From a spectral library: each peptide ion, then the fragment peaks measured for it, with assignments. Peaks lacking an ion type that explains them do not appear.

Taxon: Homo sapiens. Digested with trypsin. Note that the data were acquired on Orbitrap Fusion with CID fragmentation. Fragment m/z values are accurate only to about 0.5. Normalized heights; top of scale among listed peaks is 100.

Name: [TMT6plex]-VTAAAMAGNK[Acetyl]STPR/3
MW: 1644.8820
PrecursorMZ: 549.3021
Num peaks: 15
272.2 26 y2
373.2 23 y3
401.4 8 y7²⁺
423.2 27 b7²⁺
451.8 14 b8²⁺
460.2 15 y4
537.6 100 y10²⁺
593.9 57 b10²⁺
637.5 31 b11²⁺
643.3 18 b5
644.5 9 b5+i
678.9 42 b12-H2O²⁺
744.5 14 y6
774.4 10 b6
801.4 17 y7
How sure: 99%

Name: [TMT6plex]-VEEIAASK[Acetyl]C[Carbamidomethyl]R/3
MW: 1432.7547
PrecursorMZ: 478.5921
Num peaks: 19
296.8 17 y4²⁺
332.2 32 y5²⁺
335.3 49 y2
367.7 37 y6²⁺
386.4 100 b5²⁺
421.9 62 b6²⁺
424.5 8 y7²⁺
472.6 40 precursor-H2O³⁺
505.3 16 y3
587.2 32 b3
592.3 46 y4
593.3 11 y4+i
630.5 9 b9²⁺
663.3 38 y5
700.3 51 b4
701.3 9 b4+i
734.3 12 y6
771.4 31 b5
842.5 16 b6
How sure: 99%

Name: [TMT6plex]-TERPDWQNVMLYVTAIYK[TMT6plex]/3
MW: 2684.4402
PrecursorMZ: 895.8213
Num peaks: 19
376.3 20 y1
539.3 53 y2
652.3 41 y3
678.6 18 b9²⁺
723.4 33 y4
744.0 59 b10²⁺
800.6 93 b11²⁺
824.4 65 y5
825.5 23 y5+i
828.4 15 b5
882.2 100 b12²⁺
923.6 19 y6
924.5 14 y6+i
931.8 85 b13²⁺
982.2 53 b14²⁺
1017.7 52 b15²⁺
1074.5 54 b16²⁺
1086.6 17 y7
1087.7 15 y7+i
How sure: 99%